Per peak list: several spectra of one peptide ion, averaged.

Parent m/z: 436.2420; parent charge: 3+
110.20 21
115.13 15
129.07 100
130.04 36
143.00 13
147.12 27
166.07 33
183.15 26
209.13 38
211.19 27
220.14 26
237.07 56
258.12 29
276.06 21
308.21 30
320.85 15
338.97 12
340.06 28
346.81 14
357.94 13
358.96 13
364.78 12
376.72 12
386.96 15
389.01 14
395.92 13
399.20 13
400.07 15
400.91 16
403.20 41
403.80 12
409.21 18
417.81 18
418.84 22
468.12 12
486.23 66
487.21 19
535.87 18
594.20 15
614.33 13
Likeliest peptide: VHAAENAKPLEK [very strong, 99%]
Mods: none; Molecular formula: C57H95N17O18; Monoisotopic mass: 1305.7041 Da; Bond coverage: 7 of 11; Residues whose order the peaks leave open: A4-A7, P9-L10
Peak assignments:
y1-H2O 129.07
y1 147.12
a2 209.13
b2 237.07
y2-H2O 258.12
y2 276.06
b3 308.21
y11 3+ 403.20
y4 486.23
y4 isotope 487.21
y10 2+ 535.87
y5 614.33

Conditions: The sample under study is from Zea mays. Fragmentation by HCD. The fragment scans are low resolution (about ±0.5 m/z).